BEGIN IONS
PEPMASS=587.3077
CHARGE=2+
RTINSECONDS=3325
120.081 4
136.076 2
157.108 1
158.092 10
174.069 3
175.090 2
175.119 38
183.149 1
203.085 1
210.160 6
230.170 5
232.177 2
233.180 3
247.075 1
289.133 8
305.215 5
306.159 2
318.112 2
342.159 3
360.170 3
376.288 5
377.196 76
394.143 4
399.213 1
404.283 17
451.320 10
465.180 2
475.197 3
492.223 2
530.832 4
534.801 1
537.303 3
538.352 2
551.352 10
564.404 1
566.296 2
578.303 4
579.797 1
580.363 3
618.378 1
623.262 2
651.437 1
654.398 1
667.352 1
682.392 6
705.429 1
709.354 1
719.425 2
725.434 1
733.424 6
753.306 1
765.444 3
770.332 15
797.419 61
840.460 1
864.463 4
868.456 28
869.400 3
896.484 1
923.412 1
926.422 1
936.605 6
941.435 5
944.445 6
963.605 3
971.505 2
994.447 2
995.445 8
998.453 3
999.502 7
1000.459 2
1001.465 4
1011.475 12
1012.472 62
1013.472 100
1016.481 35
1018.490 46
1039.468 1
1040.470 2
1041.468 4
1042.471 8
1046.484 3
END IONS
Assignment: (tmtpro)-VFMDAMR
Match probability: 99%
Other possibilities: none found
Modifications: a TMTpro tag on the N-terminus; Chemical formula: C45[13C]7H85N11[15N]2O13S2; Explained intensity: 45%; Cleavages seen: 6 of 6; Order taken from the database: none
Fragment matches: 175.119 (y1), 306.159 (y2), 377.196 (y3), 492.223 (y4), 623.262 (y5), 770.332 (y6), 404.283 (b1), 551.352 (b2), 682.392 (b3), 797.419 (b4), 868.456 (b5), 999.502 (b6), 157.108 (y1-H2O), 158.092 (y1-NH3), 289.133 (y2-NH3), 360.170 (y3-NH3), 475.197 (y4-NH3), 753.306 (y6-NH3), 376.288 (a1), 654.398 (a3), 840.460 (a5), 971.505 (a6), 578.303 (precursor-H2O++), 175.090 (int AM-CO), 203.085 (int AM), 247.075 (int MD), 318.112 (int MDA), 394.143 (int FMD), 465.180 (int FMDA), 120.081 (F immonium), 305.215 (intact tag)

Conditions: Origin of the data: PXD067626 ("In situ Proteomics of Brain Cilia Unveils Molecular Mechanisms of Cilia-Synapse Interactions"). Taxonomy: Mus musculus. The sample: extract: streptavidin-enriched biotinylated proteins; fraction: fraction 8. Digestion was done with trypsin. The spectra were recorded with HCD fragmentation.